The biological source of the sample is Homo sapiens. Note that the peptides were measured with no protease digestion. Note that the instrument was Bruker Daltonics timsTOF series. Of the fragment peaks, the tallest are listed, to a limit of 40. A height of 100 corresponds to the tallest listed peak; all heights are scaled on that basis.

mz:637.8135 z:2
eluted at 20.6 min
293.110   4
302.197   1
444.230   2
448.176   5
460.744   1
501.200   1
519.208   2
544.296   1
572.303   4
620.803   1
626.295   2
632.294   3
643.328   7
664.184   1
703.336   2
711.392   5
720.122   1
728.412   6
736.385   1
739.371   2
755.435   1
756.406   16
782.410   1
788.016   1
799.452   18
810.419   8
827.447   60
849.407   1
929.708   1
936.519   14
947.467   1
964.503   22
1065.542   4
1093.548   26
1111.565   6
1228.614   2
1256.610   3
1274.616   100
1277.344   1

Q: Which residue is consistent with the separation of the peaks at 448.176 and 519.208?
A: The gap is 71.032, which matches alanine (A), residue mass 71.037.

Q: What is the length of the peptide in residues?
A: Length: 10 residues.

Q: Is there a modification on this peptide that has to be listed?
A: No, none to report.

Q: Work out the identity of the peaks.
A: 448.176 -> y3 +HEY | 519.208 -> y4 +A | 632.294 -> y5 +L | 703.336 -> y6 +A | 444.230 -> b3 +RTW | 572.303 -> b4 +Q | 643.328 -> b5 +A | 756.406 -> b6 +L | 827.447 -> b7 +A | 964.503 -> b8 +H | 1093.548 -> b9 +E | 293.110 -> y2-H2O | 501.200 -> y4-H2O | 626.295 -> b5-NH3 | 739.371 -> b6-NH3 | 810.419 -> b7-NH3 | 947.467 -> b8-NH3 | 544.296 -> a4 | 728.412 -> a6 | 799.452 -> a7 | 936.519 -> a8 | 1065.542 -> a9 | 1274.616 -> precursor

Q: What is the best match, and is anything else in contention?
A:
1) RTWQALAHEY: 99%

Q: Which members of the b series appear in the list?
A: b3, b4, b5, b6, b7, b8 and b9.

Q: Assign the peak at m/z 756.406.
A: The ion b6 gives the peak at m/z 756.406; it corresponds to the first 6 residues (RTWQAL), charge 1+.